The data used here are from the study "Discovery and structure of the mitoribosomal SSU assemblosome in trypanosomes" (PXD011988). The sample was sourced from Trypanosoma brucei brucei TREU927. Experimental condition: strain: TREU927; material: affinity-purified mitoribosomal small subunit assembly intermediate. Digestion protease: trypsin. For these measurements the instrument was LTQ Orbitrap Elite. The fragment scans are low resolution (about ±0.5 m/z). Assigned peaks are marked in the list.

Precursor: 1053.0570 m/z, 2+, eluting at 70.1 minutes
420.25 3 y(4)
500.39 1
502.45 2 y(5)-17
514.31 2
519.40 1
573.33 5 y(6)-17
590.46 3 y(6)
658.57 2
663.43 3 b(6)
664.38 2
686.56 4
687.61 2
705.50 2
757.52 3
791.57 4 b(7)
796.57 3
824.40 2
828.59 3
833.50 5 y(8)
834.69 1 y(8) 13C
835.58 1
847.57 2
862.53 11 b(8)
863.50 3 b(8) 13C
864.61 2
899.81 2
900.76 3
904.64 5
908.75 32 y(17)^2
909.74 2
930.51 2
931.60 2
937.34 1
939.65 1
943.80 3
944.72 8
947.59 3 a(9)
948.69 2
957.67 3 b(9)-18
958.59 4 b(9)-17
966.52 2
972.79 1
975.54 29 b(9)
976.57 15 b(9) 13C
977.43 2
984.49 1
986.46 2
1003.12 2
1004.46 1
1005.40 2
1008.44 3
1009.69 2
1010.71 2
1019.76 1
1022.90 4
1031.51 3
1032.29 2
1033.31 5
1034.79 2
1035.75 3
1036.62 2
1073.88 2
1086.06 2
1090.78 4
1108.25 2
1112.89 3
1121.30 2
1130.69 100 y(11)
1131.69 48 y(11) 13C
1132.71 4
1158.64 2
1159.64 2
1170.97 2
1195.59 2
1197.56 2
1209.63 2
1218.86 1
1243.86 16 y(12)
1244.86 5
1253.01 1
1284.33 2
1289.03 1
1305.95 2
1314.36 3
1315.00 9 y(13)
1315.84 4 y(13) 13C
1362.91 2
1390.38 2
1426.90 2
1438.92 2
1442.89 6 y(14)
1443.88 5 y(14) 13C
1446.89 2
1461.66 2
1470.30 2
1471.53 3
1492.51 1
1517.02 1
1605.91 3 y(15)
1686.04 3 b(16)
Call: AFAPLYQALPSLQDAVSASR, confident, 99%
Modifications: none; Elemental formula: C95H149N25O29; Intensity explained: 66%; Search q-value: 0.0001; Organism: Trypanosoma brucei; Precursor neutral mass: 2104.099 Da; Stretches of unproven order: A1-A3, P4-L5, P10-L12, Q13-D14, A15-V16, S17-R20